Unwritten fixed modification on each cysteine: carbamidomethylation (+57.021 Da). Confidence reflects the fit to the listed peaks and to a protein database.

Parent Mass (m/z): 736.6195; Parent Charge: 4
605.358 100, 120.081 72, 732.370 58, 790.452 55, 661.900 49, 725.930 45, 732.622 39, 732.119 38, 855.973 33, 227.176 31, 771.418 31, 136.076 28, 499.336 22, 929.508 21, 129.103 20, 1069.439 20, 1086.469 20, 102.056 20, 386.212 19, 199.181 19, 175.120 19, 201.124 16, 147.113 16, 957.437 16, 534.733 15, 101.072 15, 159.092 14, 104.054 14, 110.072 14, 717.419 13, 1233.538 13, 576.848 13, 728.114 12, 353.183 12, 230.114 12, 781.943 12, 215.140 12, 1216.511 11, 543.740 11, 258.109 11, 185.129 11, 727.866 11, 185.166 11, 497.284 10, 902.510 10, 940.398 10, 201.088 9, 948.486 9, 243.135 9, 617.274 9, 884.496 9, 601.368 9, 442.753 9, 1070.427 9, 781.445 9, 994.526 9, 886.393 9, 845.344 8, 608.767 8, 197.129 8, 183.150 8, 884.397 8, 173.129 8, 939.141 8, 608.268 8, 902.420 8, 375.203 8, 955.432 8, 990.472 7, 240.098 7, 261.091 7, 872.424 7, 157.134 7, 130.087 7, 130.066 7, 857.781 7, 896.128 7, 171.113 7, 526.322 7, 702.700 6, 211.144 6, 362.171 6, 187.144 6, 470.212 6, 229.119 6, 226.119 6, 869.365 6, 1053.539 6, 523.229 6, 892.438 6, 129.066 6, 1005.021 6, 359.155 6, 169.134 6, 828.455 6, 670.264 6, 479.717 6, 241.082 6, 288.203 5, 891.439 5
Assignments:
- a1, 101.072
- E immonium, 102.056
- M immonium, 104.054
- F immonium, 120.081
- internal AL-CO, 157.134
- internal VP-CO, 169.134
- internal VA, 171.113
- y1, 175.120
- internal AL, 185.129
- internal VP, 197.129
- internal AE, 201.088
- internal EV-CO, 201.124
- internal EV, 229.119
- a2, 230.114
- b2-H2O, 240.098
- b2-NH3, 241.082
- b2, 258.109
- internal ME, 261.091
- b8-H2O++, 470.212
- internal RPDK, 497.284
- y4, 499.336
- y9++, 526.322
- b9-H2O++, 534.733
- b9++, 543.740
- y10++, 576.848
- y11++, 605.358
- b10-H2O++, 608.268
- b10-H2O++ isotope, 608.767
- b10++, 617.274
- y12++, 661.900
- y13-NH3++, 717.419
- y13++, 725.930
- precursor-H2O++++, 732.119
- precursor-NH3++++, 732.370
- precursor-NH3++++ isotope, 732.622
- y14-H2O++, 781.445
- y14-NH3++, 781.943
- y14++, 790.452
- y15++, 855.973
- y22+++, 857.781
- b7-NH3, 869.365
- b7, 886.393
- b23+++, 891.439
- y23+++, 896.128
- y16++, 929.508
- y24+++, 939.141
- b8-NH3, 940.398
- b8, 957.437
- b9-NH3, 1069.439
- b9, 1086.469
- b10-NH3, 1216.511
- b10, 1233.538
Top hit: QEDEREVAEFMEQLGTALRPDKVPR
Est. probability: 99%
Alternative assignments: none
PTMs: none; Elemental formula: C125H203N37O43S; Theoretical neutral mass: 2942.4556 Da; Backbone bonds with an ion: 16 of 24; Source protein: Histone-lysine N-methyltransferase 2D (KMT2D, O14686); Measured neutral mass: 2942.449 Da; Order taken from the database: E4-V7, A17-D21, K22-V23

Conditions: Biological source: Homo sapiens. Conditions of this sample: material: bladder tissue; method: LC-MS/MS, Q Exactive HF. The protease here was trypsin. The peptide ions were fragmented by HCD.